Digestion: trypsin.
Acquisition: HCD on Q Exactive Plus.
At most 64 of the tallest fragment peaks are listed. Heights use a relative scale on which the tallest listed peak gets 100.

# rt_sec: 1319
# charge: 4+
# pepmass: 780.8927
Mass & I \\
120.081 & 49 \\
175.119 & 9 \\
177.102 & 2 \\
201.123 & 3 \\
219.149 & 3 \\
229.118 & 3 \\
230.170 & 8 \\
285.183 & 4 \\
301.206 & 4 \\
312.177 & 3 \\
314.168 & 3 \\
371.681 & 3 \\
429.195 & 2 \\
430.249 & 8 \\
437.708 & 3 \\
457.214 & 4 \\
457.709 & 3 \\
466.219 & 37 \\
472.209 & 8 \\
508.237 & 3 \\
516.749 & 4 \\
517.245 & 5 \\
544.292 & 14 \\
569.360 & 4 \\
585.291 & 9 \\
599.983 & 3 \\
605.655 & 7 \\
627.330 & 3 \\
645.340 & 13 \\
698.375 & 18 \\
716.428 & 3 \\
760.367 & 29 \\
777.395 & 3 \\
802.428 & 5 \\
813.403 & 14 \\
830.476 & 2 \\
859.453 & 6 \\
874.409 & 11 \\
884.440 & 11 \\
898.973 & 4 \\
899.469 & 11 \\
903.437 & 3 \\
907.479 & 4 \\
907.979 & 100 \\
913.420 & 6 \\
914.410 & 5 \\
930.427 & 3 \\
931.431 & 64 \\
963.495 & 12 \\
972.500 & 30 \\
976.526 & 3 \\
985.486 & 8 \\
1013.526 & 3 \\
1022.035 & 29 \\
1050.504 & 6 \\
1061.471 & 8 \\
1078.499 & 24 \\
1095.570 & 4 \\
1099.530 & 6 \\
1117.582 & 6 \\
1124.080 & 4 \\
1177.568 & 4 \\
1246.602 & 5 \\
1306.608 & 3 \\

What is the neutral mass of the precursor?
Multiplying (m/z − 1.00728) by 4 gives a neutral mass of 3119.542 Da.

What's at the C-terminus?
It is arginine (R).

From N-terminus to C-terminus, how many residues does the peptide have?
23 residues.

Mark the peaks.
175.119: y1+, 312.177: y2+, 472.209: y3+, 585.291: y4+, 698.375: y5+, 813.403: y6+, 884.440: y7+, 985.486: y8+, 1099.530: y9+, 1246.602: y10+, 802.428: y11++, 859.453: y12++, 907.979: y13++, 605.655: y13+++, 972.500: y14++, 1022.035: y15++, 1095.570: y16++, 1124.080: y17++, 301.206: b1+, 430.249: b2+, 544.292: b3+, 645.340: b4+, 760.367: b5+, 874.409: b6+, 931.431: b7+, 1078.499: b8+, 1177.568: b9+, 1306.608: b10+, 898.973: y13-H2O++, 899.469: y13-NH3++, 963.495: y14-H2O++, 1013.526: y15-NH3++, 627.330: b4-H2O+, 913.420: b7-H2O+, 914.410: b7-NH3+, 1061.471: b8-NH3+, 903.437: a7+, 1050.504: a8+, 201.123: int(VE-CO), 229.118: int(VE), 569.360: int(PNK(tmt)), 716.428: int(PNK(tmt)F), 830.476: int(PNK(tmt)FN), 120.081: imm(F), 230.170: cleaved tag

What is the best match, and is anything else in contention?
(tmt)-AENTDNGFVEPNK(tmt)FNTADIIC(cam)HR
Probability: 99%

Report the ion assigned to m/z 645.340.
m/z 645.340 is identified as b4+, representing the first 4 residues (AENT), charge 1+.

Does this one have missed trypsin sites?
Count: 1. Location: after K13.